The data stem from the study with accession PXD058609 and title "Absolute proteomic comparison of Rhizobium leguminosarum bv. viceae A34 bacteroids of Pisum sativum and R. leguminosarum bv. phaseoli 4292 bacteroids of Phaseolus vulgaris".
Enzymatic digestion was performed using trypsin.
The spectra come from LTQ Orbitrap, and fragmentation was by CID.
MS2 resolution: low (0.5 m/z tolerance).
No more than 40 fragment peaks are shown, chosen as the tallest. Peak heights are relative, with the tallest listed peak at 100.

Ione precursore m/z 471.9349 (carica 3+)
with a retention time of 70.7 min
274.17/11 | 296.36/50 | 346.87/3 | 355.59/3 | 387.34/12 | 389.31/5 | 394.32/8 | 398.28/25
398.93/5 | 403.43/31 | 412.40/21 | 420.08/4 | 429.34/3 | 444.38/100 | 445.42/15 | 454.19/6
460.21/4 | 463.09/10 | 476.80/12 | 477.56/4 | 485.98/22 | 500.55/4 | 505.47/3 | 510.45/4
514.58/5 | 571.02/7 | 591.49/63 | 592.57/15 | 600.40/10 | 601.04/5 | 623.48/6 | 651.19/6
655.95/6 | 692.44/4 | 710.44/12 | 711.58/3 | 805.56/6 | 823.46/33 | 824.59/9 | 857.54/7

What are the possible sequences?
LTAHAESLFGLVR (0.99)

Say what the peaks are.
- y2 +VR, 274.17
- y3 +L, 387.34
- y4 +G, 444.38
- y5 +F, 591.49
- y5²⁺, 296.36
- y11²⁺, 600.40
- b6, 623.48
- b7 +S, 710.44
- b8 +L, 823.46
- b8²⁺, 412.40
- b9²⁺ +F, 485.98
- b10²⁺ +G, 514.58
- b11²⁺ +L, 571.02
- b7-H2O, 692.44
- b8-H2O, 805.56
- b8-H2O²⁺, 403.43
- b9-H2O²⁺, 476.80
- y4 iso1, 445.42
- y5 iso1, 592.57
- b7 iso1, 711.58
- b8 iso1, 824.59

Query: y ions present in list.
y2, y3, y4, y5 and y11.

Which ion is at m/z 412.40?
You are looking at b8²⁺ at m/z 412.40, which corresponds to the first 8 residues (LTAHAESL), charge 2+.

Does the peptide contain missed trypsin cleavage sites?
It has none.

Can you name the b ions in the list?
b6, b7, b8, b9, b10 and b11.